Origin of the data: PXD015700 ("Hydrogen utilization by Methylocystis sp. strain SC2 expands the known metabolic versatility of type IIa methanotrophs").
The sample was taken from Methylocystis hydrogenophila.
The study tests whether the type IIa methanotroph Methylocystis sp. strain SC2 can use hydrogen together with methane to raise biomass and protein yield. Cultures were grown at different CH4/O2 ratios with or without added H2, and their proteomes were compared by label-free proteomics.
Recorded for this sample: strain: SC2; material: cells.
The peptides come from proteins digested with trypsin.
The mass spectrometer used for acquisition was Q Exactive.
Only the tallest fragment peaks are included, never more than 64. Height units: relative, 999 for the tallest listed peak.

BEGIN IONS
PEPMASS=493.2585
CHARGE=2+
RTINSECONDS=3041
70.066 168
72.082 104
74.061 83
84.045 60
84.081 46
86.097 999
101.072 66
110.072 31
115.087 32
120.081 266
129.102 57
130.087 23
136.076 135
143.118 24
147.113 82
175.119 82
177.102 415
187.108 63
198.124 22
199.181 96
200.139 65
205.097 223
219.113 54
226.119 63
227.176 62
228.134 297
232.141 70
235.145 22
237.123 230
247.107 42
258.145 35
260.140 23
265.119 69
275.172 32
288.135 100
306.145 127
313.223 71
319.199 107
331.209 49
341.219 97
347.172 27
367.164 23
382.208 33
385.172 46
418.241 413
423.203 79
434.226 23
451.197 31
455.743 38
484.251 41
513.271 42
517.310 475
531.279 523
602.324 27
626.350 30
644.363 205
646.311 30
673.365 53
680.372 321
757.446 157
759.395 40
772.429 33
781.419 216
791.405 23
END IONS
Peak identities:
175.119,y1
232.141,y2
331.209,y3
418.241,y4
517.310,y5
680.372,y6
781.419,y7
205.097,b2
306.145,b3
382.208,y7-18^2
455.743,y8-18^2
288.135,b3-18
451.197,b4-18
177.102,a2
484.251,p-18^2
187.108,int. VS
237.123,int. TY-28
247.107,int. TY-18
265.119,int. TY
72.082,V immonium
74.061,T immonium
120.081,F immonium
136.076,Y immonium
Shortlist:
#1 GFTYVSVGR [0.99]
Matched intensity: 48%; Precursor neutral mass: 984.502 Da; Residues whose order the peaks leave open: G1-F2
Likely interfering peptide: GGIIIPDTAK, charge 2, m/z 492.79; its peaks: y1 147.113, b3 228.134, y3 319.199, b4 341.219, y4 434.226, y5 531.279, y6 644.363, y7 757.446